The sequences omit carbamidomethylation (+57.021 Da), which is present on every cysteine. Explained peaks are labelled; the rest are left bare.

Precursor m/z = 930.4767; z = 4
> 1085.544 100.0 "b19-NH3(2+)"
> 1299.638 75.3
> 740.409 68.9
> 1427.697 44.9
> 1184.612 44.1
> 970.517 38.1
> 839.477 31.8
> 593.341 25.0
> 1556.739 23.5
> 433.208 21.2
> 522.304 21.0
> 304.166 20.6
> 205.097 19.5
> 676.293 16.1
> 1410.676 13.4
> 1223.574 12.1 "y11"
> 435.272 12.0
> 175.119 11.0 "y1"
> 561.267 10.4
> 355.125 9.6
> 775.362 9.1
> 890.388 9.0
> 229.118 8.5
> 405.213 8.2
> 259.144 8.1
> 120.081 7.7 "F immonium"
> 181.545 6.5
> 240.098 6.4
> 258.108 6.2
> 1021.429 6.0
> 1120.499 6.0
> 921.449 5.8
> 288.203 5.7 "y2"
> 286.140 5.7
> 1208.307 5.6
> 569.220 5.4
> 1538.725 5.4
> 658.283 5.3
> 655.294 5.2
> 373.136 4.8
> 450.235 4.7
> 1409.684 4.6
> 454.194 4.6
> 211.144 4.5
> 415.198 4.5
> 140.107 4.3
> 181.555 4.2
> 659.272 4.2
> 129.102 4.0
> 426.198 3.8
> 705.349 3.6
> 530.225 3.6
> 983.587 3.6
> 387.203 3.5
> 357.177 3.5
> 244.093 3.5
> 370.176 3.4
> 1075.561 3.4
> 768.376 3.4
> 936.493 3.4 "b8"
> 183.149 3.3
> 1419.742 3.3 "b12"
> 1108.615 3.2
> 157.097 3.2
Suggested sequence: ELAPQFHIPWSIPLEAEDIPIVPTTSGTMMELR
Confidence: 60%
Competing matches: none in contention
Probable second peptide in the scan: FGVEQDVDMVFASFIR (2+), giving 205.097 is b2, 304.166 is b3, 433.208 is b4, 435.272 is y3, 522.304 is y4, 561.267 is b5, 593.341 is y5, 676.293 is b6, 740.409 is y6, 775.362 is b7, 839.477 is y7, 890.388 is b8, 970.517 is y8, 1021.429 is b9, 1120.499 is b10, 1184.612 is y10, 1299.638 is y11, 1427.697 is y12, 1556.739 is y13

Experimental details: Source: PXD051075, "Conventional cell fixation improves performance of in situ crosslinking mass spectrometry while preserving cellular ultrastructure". The study's record names Escherichia coli and Homo sapiens. Sample details: strain: A549; material: cells; treatment: no fixation; dose: 1 mM labeling reagent; time: 30 min labeling; medium: Ham's F-12K with 10% FBS. enzyme=trypsin. The measurements used Orbitrap Eclipse as the mass spectrometer and HCD for fragmentation.